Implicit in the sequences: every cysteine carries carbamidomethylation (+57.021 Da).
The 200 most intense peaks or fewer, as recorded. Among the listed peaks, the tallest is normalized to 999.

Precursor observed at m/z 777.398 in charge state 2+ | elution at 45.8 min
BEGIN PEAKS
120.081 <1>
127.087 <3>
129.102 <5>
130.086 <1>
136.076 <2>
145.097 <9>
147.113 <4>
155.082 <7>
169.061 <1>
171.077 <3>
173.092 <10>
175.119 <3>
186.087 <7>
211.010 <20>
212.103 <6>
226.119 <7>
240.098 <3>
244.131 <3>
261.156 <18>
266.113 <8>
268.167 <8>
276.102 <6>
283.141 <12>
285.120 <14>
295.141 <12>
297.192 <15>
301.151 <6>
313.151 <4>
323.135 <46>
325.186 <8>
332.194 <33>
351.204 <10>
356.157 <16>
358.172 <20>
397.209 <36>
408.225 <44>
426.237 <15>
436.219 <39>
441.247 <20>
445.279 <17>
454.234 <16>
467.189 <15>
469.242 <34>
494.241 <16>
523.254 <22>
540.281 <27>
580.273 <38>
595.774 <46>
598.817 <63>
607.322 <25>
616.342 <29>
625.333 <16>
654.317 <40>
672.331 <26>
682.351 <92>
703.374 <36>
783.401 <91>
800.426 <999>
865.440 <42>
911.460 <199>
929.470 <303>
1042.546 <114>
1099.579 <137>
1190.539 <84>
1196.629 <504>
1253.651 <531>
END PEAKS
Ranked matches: {"TAQGPGLEPSGNIANK": 0.99}
Theoretical neutral mass: 1552.7845 Da
Backbone bonds with an ion: 13 of 15
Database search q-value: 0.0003
From protein: Filamin-A (FLNA, P21333)
Location: 385-400
Organism: Homo sapiens
Precursor neutral mass: 1552.781 Da
Termini: one end was not made by the enzyme
Residues whose order the peaks leave open: T1-A2, G11-N12
Assignments: [(129.102, "y1-18"), (130.086, "y1-17"), (145.097, "a2"), (147.113, "y1"), (155.082, "b2-18"), (173.092, "b2"), (186.087, "internal QG"), (212.103, "internal GPG"), (244.131, "y2-17"), (261.156, "y2"), (268.167, "internal PGL"), (283.141, "b3-18"), (301.151, "b3"), (325.186, "internal GPGL"), (332.194, "y3"), (356.157, "internal PSGN"), (358.172, "b4"), (397.209, "internal PGLE"), (445.279, "y4"), (469.242, "internal PSGNI"), (494.241, "b6-18"), (540.281, "internal PSGNIA"), (598.817, "y12^2"), (607.322, "b7-18"), (616.342, "y6"), (625.333, "b7"), (682.351, "y14-18^2"), (703.374, "y7"), (783.401, "y8-17"), (800.426, "y8"), (911.460, "y9-18"), (929.470, "y9"), (1042.546, "y10"), (1099.579, "y11"), (1196.629, "y12"), (1253.651, "y13")]

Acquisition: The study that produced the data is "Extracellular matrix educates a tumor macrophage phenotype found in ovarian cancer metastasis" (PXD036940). The sample is from Homo sapiens. The protease here was trypsin. The mass spectrometer used for acquisition was Q Exactive.